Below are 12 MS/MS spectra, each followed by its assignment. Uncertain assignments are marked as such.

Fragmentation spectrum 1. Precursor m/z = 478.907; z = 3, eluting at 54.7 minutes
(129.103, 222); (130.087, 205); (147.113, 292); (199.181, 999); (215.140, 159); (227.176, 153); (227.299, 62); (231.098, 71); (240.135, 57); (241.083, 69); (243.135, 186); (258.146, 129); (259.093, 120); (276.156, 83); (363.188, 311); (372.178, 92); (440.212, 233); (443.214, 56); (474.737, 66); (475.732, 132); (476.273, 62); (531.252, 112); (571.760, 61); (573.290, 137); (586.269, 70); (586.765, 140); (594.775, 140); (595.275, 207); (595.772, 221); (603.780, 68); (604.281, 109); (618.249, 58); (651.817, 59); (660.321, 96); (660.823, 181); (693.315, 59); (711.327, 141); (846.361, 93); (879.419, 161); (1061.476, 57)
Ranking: no peptide assigned

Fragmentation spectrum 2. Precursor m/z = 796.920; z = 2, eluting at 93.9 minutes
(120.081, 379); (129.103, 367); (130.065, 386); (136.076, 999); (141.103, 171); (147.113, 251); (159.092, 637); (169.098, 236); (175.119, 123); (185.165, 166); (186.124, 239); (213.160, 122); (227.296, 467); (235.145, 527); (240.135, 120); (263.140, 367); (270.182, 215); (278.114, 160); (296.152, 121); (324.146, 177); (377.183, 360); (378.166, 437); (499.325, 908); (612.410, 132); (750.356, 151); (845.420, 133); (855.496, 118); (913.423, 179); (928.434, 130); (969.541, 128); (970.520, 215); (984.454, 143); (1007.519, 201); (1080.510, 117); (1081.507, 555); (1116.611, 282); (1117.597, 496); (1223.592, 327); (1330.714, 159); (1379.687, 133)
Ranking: {"VYNVFDN(+0.98)QLPAALK": "65%", "VYNVFDNQ(+0.98)LPAALK": "35%"}
These differ only in where the modification sits.
Fragment ions (top candidate):
120.081  F immonium
129.103  y1-H2O+
136.076  Y immonium
141.103  internal PA-CO
147.113  y1+
169.098  internal PA
235.145  a2+
240.135  internal PAA
263.140  b2+
278.114  internal YN
377.183  b3+
499.325  y5+
612.410  y6+
855.496  y8+
970.520  y9+
1117.597  y10+
1330.714  y12+

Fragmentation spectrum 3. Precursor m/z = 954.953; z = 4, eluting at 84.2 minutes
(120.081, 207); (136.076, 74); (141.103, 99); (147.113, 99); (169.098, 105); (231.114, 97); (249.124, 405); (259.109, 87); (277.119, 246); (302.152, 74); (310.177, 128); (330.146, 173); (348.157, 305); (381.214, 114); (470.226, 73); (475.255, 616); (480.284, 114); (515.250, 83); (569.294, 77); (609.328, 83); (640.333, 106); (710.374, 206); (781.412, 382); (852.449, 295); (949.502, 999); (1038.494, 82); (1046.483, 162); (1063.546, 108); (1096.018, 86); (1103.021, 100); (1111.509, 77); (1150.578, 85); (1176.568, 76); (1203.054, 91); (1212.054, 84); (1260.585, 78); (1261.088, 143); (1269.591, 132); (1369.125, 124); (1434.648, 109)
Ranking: {"EFAVGNVETHFIEHHK(+14.02)SDLFADESNPAATEVAYK": "25%", "EFAVGNVETHFIEHHKSD(+14.02)LFADESNPAATEVAYK": "20%", "EFAVGNVETHFIEHHKSDLFAD(+14.02)ESNPAATEVAYK": "15%", "EFAVGNVE(+14.02)THFIEHHKSDLFADESNPAATEVAYK": "10%"}
These differ only in where the modification sits.
Fragment ions (top candidate):
120.081  F immonium
136.076  Y immonium
141.103  internal PA-CO
147.113  y1+
169.098  internal PA
249.124  a2+
259.109  b2-H2O+
277.119  b2+
310.177  y2+
330.146  b3-H2O+
348.157  b3+
381.214  y3+
470.226  internal PAATE
475.255  y9++
480.284  y4+
569.294  internal PAATEV
609.328  y5+
710.374  y6+
781.412  y7+
852.449  y8+
949.502  y9+
1063.546  y10+
1150.578  y11+
1176.568  b20++
1261.088  b22-NH3++
1369.125  b24-NH3++

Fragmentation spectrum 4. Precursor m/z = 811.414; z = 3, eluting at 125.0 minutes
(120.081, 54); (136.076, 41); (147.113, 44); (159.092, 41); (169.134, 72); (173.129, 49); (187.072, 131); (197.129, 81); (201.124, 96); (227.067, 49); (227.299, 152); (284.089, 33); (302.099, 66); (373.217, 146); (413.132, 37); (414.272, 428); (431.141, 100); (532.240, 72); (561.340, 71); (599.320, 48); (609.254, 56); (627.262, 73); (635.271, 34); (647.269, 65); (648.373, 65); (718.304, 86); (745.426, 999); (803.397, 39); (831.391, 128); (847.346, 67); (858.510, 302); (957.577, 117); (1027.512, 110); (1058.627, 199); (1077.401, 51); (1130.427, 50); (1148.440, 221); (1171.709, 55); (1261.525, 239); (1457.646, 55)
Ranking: {"EDGEPVGYN(+0.98)DALITVLPSFPGIK": "95%"}
Modifications: deamidation on N9
Molecular formula: C111H170N24O37
Backbone bonds with an ion: 15 of 22
Fragment ions:
120.081  F immonium
136.076  Y immonium
147.113  y1+
169.134  internal PV-CO
173.129  internal TV-CO
187.072  internal GE
197.129  internal PV
201.124  internal TV
227.067  b2-H2O+
284.089  b3-H2O+
302.099  b3+
373.217  y7++
413.132  b4-H2O+
414.272  y4+
431.141  b4+
532.240  internal PVGYN(+0.98)
561.340  y5+
599.320  internal PSFPGI
609.254  b6-H2O+
627.262  b6+
647.269  internal PVGYN(+0.98)D
648.373  y6+
745.426  y7+
847.346  b8+
858.510  y8+
957.577  y9+
1058.627  y10+
1077.401  b10+
1130.427  b11-H2O+
1148.440  b11+
1171.709  y11+
1261.525  b12+
1457.646  b14-H2O+

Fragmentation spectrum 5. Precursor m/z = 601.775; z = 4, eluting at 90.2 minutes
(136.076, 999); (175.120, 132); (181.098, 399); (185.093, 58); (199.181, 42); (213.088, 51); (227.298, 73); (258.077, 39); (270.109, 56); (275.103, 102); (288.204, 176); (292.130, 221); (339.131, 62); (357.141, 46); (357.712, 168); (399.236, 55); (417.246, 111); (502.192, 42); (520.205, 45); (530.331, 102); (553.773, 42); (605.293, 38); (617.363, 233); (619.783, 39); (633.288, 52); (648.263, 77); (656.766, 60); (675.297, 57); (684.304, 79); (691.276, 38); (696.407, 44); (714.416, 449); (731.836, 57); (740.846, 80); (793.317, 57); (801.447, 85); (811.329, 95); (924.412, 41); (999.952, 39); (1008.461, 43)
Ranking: {"YQPDGSYLIEEGNDSPSLELR with a sodium ion in place of a proton (+21.982 Da); the site is not settled": "90%"}
Fragment ions:
136.076  Y immonium
175.120  y1+
185.093  internal SP
213.088  internal PD
270.109  internal PDG
275.103  b2-NH3+
288.204  y2+
292.130  b2+
357.141  internal PDGS
357.712  y6++
399.236  y3-H2O+
417.246  y3+
520.205  internal PDGSY
530.331  y4+
617.363  y5+
619.783  y11++
633.288  internal PDGSYL
648.263  b6+
675.297  y12-H2O++
684.304  y12++
696.407  y6-H2O+
714.416  y6+
740.846  y13++
793.317  b7-H2O+
801.447  y7+
811.329  b7+
924.412  b8+
999.952  y18-NH3++
1008.461  y18++

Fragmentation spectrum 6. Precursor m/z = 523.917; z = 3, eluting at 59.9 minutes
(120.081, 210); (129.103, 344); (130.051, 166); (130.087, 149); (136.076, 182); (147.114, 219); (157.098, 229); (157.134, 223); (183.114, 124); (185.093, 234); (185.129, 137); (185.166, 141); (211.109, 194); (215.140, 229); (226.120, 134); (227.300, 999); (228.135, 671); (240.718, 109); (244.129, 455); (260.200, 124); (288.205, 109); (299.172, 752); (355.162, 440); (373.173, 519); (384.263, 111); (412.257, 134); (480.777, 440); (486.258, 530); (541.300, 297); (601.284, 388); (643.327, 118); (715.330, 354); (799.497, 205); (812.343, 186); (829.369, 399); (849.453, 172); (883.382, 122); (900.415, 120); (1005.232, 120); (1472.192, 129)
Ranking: {"VQALEEANNDLEN(-17.03)K": "75%"}
Fragment ions:
129.103  y1-H2O+
130.087  y1-NH3+
147.114  y1+
157.134  internal AL-CO
185.129  internal AL
211.109  b2-NH3+
226.120  y2-H2O+
228.135  b2+
244.129  y2+
299.172  b3+
355.162  y3-H2O+
373.173  y3+
384.263  a4+
412.257  b4+
486.258  y4+
541.300  b5+
601.284  y5+
715.330  y6+
812.343  y7-NH3+
829.369  y7+
883.382  y8-NH3+
900.415  y8+

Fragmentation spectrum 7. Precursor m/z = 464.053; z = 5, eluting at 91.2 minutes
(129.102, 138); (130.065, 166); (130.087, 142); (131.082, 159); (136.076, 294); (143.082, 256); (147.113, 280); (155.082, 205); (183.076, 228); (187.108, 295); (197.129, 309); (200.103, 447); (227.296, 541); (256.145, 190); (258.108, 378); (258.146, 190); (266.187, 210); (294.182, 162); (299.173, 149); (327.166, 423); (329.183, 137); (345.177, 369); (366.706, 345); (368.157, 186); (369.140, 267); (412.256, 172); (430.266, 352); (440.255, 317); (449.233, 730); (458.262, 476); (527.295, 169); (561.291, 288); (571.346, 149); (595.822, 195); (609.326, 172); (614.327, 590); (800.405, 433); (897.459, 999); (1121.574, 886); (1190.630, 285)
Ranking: {"IGSSLIAQAADVPT(-18.01)LPWSGSHVK": "35%"}
Fragment ions:
129.102  y1-H2O+
130.087  y1-NH3+
143.082  internal AA
147.113  y1+
197.129  internal VP
200.103  internal AQ
258.108  internal AAD
258.146  b3+
294.182  internal PT(-18.01)L
327.166  b4-H2O+
345.177  b4+
430.266  a5+
440.255  b5-H2O+
449.233  y8++
458.262  b5+
527.295  y5+
571.346  b6+
595.822  y11++
614.327  y6+
800.405  y7+
897.459  y8+
1190.630  y11+

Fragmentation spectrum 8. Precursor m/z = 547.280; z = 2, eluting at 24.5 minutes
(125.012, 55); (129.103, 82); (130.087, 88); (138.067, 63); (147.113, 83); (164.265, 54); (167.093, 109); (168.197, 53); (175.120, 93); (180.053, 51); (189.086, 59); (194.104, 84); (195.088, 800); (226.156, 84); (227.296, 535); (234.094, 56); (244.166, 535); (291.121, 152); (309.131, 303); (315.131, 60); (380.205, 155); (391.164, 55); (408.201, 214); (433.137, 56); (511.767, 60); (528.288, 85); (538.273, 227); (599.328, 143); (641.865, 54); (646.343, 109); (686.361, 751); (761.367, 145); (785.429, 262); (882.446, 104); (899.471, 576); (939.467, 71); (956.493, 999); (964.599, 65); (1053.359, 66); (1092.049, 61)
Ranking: {"HGNVSALH(+15.99)SR": "70%"}
Fragment ions:
167.093  a2+
175.120  y1+
195.088  b2+
291.121  b3-H2O+
309.131  b3+
380.205  a4+
408.201  b4+
528.288  y4+
538.273  precursor-H2O++
599.328  y5+
686.361  y6+
785.429  y7+
882.446  y8-NH3+
899.471  y8+
939.467  y9-NH3+
956.493  y9+

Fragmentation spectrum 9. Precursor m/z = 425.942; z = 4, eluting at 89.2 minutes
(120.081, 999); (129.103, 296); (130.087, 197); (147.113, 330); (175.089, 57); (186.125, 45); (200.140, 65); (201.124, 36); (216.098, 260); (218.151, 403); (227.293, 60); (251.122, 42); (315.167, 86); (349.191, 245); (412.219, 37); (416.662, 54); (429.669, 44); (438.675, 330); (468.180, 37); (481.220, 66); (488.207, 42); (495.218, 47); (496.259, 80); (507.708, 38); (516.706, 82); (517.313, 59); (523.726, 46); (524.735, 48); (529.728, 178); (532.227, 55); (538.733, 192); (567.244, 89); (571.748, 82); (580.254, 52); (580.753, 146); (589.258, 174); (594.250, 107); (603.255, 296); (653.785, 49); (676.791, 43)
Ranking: no reliable match

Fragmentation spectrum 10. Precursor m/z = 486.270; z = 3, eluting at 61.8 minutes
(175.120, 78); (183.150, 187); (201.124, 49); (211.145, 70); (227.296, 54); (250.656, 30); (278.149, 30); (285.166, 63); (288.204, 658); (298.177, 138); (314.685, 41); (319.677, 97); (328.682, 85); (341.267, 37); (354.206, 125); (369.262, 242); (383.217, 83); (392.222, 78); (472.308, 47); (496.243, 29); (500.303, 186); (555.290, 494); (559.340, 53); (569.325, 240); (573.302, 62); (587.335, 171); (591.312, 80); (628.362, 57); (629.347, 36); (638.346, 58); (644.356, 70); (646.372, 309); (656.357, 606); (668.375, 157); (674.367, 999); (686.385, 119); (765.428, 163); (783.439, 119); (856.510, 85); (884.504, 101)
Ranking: no reliable match

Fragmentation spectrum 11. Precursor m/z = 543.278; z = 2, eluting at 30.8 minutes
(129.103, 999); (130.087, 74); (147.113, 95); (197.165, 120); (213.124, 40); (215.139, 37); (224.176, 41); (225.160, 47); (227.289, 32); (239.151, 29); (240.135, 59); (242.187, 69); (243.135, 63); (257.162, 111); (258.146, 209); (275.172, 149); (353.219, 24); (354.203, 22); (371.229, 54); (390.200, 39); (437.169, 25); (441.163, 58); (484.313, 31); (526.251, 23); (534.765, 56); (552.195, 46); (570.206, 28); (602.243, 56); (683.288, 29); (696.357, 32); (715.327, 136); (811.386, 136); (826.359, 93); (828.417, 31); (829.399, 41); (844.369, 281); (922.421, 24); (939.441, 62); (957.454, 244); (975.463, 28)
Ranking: {"KLEIDD(-18.01)DQK": "45%", "KLEID(-18.01)DDQK": "45%"}
These differ only in where the modification sits.
Fragment ions (top candidate):
129.103  y1-H2O+
130.087  y1-NH3+
147.113  y1+
215.139  internal LE-CO
224.176  b2-H2O+
225.160  b2-NH3+
242.187  b2+
243.135  internal LE
257.162  y2-H2O+
258.146  y2-NH3+
275.172  y2+
353.219  b3-H2O+
354.203  b3-NH3+
371.229  b3+
390.200  y3+
441.163  internal IDD(-18.01)D
484.313  b4+
534.765  precursor-NH3++
602.243  y5+
696.357  b6+
715.327  y6+
811.386  b7+
826.359  y7-H2O+
844.369  y7+
922.421  b8-NH3+
939.441  b8+
957.454  y8+

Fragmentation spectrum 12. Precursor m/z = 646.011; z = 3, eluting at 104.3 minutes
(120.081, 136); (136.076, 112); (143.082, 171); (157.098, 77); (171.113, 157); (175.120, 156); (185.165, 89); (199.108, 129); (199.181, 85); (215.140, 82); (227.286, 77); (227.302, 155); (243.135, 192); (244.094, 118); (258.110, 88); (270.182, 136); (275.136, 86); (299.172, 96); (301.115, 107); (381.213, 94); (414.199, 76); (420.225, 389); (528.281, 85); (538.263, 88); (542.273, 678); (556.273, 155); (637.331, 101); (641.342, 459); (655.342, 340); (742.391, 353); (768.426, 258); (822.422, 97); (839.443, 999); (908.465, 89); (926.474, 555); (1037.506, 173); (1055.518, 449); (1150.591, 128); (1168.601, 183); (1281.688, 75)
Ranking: {"AADQGLVILQ(+0.98)SPTVGYFR": "99%"}
Modifications: deamidation on Q10
Molecular formula: C88H138N22O27
Backbone bonds with an ion: 12 of 17
Fragment ions:
120.081  F immonium
136.076  Y immonium
143.082  b2+
157.098  internal VG
171.113  internal GL
175.120  y1+
199.108  internal PT
215.140  internal LQ(+0.98)-CO
243.135  internal LQ(+0.98)
244.094  internal DQ
258.110  b3+
270.182  internal GLV
299.172  internal QGL
301.115  internal DQG
414.199  internal DQGL
420.225  y7++
528.281  a6+
538.263  b6-H2O+
542.273  y4+
556.273  b6+
637.331  b7-H2O+
641.342  y5+
655.342  b7+
742.391  y6+
768.426  b8+
822.422  y7-NH3+
839.443  y7+
908.465  y8-H2O+
926.474  y8+
1037.506  y9-H2O+
1055.518  y9+
1150.591  y10-H2O+
1168.601  y10+
1281.688  y11+

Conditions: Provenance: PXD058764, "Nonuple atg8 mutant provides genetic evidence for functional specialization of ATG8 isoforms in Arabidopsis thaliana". The sample was obtained from Arabidopsis thaliana. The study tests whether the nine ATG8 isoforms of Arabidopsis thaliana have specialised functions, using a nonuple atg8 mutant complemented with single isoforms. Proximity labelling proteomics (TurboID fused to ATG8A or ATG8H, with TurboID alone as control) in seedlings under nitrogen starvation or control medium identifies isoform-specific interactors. Conditions of this sample: strain: Col-0; material: seedlings, 7-day-old; extract: streptavidin pull-down of biotinylated proteins, on-bead trypsin digest. Digestion enzyme: trypsin. The fragmentation method was HCD, and the measurements were made on Orbitrap Exploris 480.